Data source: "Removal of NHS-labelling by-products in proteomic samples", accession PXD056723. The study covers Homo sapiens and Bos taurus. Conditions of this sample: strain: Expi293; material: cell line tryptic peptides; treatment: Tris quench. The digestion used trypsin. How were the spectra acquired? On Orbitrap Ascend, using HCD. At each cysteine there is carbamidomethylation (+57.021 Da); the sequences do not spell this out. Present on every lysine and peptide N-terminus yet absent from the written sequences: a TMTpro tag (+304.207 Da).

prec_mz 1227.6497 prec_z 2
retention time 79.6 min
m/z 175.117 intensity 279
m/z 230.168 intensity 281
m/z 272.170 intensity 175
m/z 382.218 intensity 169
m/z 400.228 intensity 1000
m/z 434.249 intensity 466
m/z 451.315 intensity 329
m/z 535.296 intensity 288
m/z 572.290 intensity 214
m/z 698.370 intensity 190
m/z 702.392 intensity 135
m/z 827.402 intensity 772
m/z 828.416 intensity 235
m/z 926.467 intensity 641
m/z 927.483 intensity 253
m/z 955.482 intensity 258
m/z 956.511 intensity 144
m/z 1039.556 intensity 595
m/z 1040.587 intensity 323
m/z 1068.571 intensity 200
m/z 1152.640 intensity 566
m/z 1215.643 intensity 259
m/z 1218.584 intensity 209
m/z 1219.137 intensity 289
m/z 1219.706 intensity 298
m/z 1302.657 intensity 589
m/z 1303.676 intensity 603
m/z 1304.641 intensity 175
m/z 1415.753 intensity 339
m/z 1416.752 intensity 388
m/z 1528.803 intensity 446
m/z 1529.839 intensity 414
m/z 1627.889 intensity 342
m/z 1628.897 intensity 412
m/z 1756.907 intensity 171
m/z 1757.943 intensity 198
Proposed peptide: ETYEVLLSFIQAALGDQPR
ID confidence: 0.99
Modifications: only the fixed ones | Chemical formula: C105[13C]7H177N25[15N]2O34 | Backbone bonds with an ion: 14 of 18 | Order taken from the database: A12-D16
Assigned peaks: [(175.117, "y1"), (272.170, "y2"), (382.218, "y3-18"), (400.228, "y3"), (434.249, "b1"), (535.296, "b2"), (698.370, "b3"), (827.402, "b4"), (926.467, "b5"), (955.482, "y9"), (1039.556, "b6"), (1068.571, "y10"), (1152.640, "b7"), (1215.643, "y11"), (1219.137, "p-17^2"), (1302.657, "y12"), (1415.753, "y13"), (1416.752, "y13 iso1"), (1627.889, "b11"), (1628.897, "b11 iso1")]